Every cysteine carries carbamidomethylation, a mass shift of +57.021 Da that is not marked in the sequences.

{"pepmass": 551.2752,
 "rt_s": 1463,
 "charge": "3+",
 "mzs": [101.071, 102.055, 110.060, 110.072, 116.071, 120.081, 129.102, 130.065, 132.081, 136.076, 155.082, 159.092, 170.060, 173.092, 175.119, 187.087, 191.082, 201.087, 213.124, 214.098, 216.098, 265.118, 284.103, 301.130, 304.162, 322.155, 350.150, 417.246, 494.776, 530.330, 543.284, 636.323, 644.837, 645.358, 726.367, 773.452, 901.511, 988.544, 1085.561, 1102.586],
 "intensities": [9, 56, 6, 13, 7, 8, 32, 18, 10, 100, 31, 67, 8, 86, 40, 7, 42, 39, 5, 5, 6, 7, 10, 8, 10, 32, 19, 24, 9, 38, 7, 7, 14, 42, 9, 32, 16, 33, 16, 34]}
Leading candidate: AEYWNSQKDLLER (80%) / AEYWNSQKDILER (15%)
Peak labels (best match): imm Y = 136.076 | a2 = 173.092 | imm W = 159.092 | imm E = 102.055 | y5 = 645.358 | y1 = 175.119 | b2 = 201.087 | y4 = 530.330 | y9 = 1102.586 | y8 = 988.544 | internal YW-CO = 322.155 | y6 = 773.452 | y3 = 417.246 | internal YW = 350.150 | y9-NH3 = 1085.561 | y7 = 901.511 | y10^2 = 644.837 | y2 = 304.162 | y11^2 = 726.367 | y8^2 = 494.776 | imm Q = 101.071 | internal WN = 301.130 | y10-NH3^2 = 636.323 | y9-NH3^2 = 543.284 | internal SQ = 216.098

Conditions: Source species: Homo sapiens. Sample conditions: strain: EBV-transformed B-lymphoblastoid cell line; material: cells; medium: RPMI with 10% fetal calf serum; extract: HLA-DQ bound peptides, anti-DQ affinity purification and acid elution; method: nano-LC C18, Q Exactive data-dependent acquisition, positive mode. Fragmentation: HCD.